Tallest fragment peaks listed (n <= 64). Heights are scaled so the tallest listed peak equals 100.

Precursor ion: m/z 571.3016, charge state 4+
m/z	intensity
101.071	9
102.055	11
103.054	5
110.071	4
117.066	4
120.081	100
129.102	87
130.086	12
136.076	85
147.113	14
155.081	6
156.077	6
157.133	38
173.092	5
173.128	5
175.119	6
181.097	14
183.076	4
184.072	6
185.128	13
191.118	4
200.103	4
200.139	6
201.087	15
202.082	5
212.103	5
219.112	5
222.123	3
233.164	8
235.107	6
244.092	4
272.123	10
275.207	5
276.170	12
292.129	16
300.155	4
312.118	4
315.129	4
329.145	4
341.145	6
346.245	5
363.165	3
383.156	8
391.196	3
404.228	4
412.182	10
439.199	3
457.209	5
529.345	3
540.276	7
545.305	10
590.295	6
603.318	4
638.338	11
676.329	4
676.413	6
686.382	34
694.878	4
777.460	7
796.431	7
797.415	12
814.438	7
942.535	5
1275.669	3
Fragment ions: y1 +K at 147.113, y2 +K at 275.207, y3 +A at 346.245, y6 +PNE at 686.382, y7 +Q at 814.438, y8 +K at 942.535, y9(2+) +F at 545.305, y11 +AD at 1275.669, y11(2+) at 638.338, y12(2+) +I at 694.878, b2 +AL at 185.128, b6 at 676.329, y1-H2O at 129.102, y1-NH3 at 130.086, y7-H2O at 796.431, y7-NH3 at 797.415, a2 at 157.133, internal AE-CO at 173.092, internal AE-H2O at 183.076, internal AF-CO at 191.118, internal QA at 200.103, internal AK at 200.139, internal AE at 201.087, internal PN at 212.103, internal AF at 219.112, internal NE at 244.092, internal AEA at 272.123, internal FK at 276.170, internal YQ at 292.129, internal IAD at 300.155, internal NEA at 315.129, internal QAE at 329.145, internal PNE at 341.145, internal YQA at 363.165, internal DFK at 391.196, internal FKQ at 404.228, internal PNEA at 412.182, internal PNEAK at 540.276, immonium Q at 101.071, immonium E at 102.055, immonium F at 120.081, immonium Y at 136.076
Suggested sequence: ALYQAEAFIADFKQPNEAKK [firm]
Precursor error: +1.3 ppm; Share of listed intensity explained: 83%; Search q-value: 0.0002; From protein: Serine protease inhibitor A3L (Serpina3l, P05544); Protein positions: 155-174; Neutral mass: 2281.177 Da; Residues the ladder does not order: A1-L2, Y3-E6, A7-F8, A10-D11, P15-E17

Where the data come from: organism=Rattus norvegicus. The sample: method: nanoLC-MS/MS, data-dependent acquisition, label-free. Protease for the digest: trypsin.